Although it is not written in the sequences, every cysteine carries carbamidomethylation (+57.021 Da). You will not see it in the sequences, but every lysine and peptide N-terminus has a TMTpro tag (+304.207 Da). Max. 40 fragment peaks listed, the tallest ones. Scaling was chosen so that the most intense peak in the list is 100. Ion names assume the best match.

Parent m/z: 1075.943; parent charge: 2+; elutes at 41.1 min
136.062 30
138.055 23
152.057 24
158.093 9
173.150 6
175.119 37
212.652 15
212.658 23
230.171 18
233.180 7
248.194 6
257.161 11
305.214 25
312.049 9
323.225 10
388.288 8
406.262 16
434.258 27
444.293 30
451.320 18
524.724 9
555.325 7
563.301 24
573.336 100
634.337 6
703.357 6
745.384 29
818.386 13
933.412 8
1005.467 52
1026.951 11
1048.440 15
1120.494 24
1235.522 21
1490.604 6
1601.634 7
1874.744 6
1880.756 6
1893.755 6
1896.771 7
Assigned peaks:
* 175.119 = y1 +R
* 444.293 = y4 +AVV
* 573.336 = y5 +E
* 745.384 = y7 +GD
* 1005.467 = y9 +ME
* 1120.494 = y10 +D
* 1235.522 = y11 +D
* 434.258 = b1 +E
* 563.301 = b2 +E
* 634.337 = b3 +A
* 158.093 = y1-NH3
* 257.161 = y2-NH3
* 555.325 = y5-H2O
* 1490.604 = y14-H3PO4
* 703.357 = b4-H3PO4
* 818.386 = b5-H3PO4
* 933.412 = b6-H3PO4
* 1048.440 = b7-H3PO4
* 406.262 = a1
* 1026.951 = precursor-H3PO4^2
* 305.214 = cleaved tag
Best hit: EEAS[Phospho]DDDMEGDEAVVR, 0.99
Chemical formula: C76[13C]7H133N20[15N]2O40PS
Monoisotopic mass: 2149.8683 Da
Cleavages seen: 10 of 15
Protein match: U5 small nuclear ribonucleoprotein 200 kDa helicase (Snrnp200, Q6P4T2)
Taxon: Mus musculus

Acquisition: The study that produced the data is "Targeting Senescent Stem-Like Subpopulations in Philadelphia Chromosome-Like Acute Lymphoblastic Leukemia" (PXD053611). Derived from Mus musculus. Conditions of this sample: run type: fraction series; material: leukemia cells from xenograft; health: CRLF2-rearranged Ph-like B-cell acute lymphoblastic leukemia; treatment: ruxolitinib in vivo; extract: TiO2 phosphopeptide enrichment; mixed channels: ruxolitinib 0, 3, 7, 28, 56 days in two xenograft models; fraction: 12. Protein digestion was performed with trypsin. These are HCD spectra acquired on Q Exactive HF.